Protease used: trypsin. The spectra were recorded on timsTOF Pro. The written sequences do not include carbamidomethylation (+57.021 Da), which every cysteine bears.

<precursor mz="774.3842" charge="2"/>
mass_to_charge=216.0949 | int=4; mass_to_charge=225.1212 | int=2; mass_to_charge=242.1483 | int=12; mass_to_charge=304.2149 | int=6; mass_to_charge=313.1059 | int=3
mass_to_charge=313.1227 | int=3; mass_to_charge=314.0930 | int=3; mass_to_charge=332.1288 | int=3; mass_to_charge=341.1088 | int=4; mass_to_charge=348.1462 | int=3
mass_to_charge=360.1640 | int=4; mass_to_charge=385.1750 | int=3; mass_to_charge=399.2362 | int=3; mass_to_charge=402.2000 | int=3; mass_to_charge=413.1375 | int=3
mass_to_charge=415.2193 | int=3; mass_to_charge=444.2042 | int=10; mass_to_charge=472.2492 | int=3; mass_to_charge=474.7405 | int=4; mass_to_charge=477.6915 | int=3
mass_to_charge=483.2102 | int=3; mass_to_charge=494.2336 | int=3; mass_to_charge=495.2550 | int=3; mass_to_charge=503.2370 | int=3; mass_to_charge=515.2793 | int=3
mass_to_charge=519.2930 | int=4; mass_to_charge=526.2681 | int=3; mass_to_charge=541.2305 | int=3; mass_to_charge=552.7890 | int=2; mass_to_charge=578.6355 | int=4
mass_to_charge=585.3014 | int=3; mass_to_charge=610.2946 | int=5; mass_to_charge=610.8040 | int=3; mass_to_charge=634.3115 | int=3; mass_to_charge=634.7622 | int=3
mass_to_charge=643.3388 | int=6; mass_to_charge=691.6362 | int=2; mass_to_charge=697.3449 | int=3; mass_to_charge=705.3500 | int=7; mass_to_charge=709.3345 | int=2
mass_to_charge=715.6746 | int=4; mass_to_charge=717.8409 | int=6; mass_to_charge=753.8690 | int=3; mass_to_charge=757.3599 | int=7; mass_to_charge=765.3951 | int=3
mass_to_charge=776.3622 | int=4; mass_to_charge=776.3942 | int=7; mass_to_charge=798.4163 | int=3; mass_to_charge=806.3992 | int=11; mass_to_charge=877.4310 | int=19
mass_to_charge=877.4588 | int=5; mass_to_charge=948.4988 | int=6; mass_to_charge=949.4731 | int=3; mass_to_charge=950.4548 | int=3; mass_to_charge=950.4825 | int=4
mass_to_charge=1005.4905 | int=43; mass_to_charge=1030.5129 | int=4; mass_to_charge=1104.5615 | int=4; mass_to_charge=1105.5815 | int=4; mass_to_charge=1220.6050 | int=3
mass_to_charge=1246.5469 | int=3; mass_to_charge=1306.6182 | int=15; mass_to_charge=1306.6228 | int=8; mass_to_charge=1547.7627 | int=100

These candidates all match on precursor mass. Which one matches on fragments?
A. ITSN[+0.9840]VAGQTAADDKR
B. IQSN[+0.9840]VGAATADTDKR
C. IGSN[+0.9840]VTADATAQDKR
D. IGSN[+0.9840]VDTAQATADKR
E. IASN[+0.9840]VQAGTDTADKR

Candidate B, IQSN[+0.9840]VGAATADTDKR. Matches among the b and y ions: 2 for A, 14 for B, 2 for C, 2 for D and 3 for E.

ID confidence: 99%
Peaks accounted for: 519.2930 = y4; 634.3115 = y5; 705.3500 = y6; 806.3992 = y7; 877.4310 = y8; 474.7405 = y9²⁺; 1005.4905 = y10; 1104.5615 = y11; 552.7890 = y11²⁺; 610.2946 = y12²⁺; 1306.6228 = y13; 717.8409 = y14²⁺; 242.1483 = b2; 444.2042 = b4; 709.3345 = y14-NH3²⁺; 225.1212 = b2-NH3; 1547.7627 = precursor